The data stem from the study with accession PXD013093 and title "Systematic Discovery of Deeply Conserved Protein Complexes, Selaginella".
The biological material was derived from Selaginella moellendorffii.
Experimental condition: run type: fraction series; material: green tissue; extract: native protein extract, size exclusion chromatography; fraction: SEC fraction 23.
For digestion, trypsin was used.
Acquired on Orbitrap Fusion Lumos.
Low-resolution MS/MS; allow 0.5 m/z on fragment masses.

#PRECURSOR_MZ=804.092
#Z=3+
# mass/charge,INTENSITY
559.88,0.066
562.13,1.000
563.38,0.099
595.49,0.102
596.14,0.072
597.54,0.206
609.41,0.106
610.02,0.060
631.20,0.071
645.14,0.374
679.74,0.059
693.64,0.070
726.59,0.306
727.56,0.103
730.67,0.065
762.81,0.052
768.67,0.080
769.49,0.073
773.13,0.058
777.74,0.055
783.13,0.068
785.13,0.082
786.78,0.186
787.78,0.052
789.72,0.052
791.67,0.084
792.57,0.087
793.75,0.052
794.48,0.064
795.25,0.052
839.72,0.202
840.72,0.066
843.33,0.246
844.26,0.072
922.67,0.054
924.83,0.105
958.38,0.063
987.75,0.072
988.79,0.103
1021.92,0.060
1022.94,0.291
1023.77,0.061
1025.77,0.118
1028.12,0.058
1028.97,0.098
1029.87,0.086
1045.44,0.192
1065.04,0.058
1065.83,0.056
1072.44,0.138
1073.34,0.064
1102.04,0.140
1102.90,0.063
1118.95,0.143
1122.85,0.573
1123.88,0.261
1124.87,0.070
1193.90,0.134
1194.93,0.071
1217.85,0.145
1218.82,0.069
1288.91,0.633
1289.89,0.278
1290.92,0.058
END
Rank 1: GPLVEEVHQEVAPWIYQIFR
P(correct): 99%
Mods: none
Formula: C114H168N28O30
Cleavages seen: 12 of 19
Precursor neutral mass: 2409.254 Da
Assignments: 562.13 (y8^2) | 1288.91 (b12) | 1122.85 (y8) | 645.14 (b12^2) | 726.59 (y5) | 1022.94 (y16^2) | 1289.89 (b12 iso1) | 1123.88 (y8 iso1) | 843.33 (b15^2) | 597.54 (a6 or y9^2) | 839.72 (y6) | 1045.44 (b18^2) | 786.78 (b14^2) | 1217.85 (b11) | 1118.95 (b19^2) | 1072.44 (y17^2) | 1193.90 (y9) | 1025.77 (y7) | 609.41 (b11^2) | 924.83 (b16^2) | 727.56 (y5 iso1) | 988.79 (b17^2) | 563.38 (y13^3 or y4) | 1194.93 (y9 iso1) | 693.64 (b13^2) | 1218.82 (b11 iso1) | 840.72 (y6 iso1) | 958.38 (y15^2)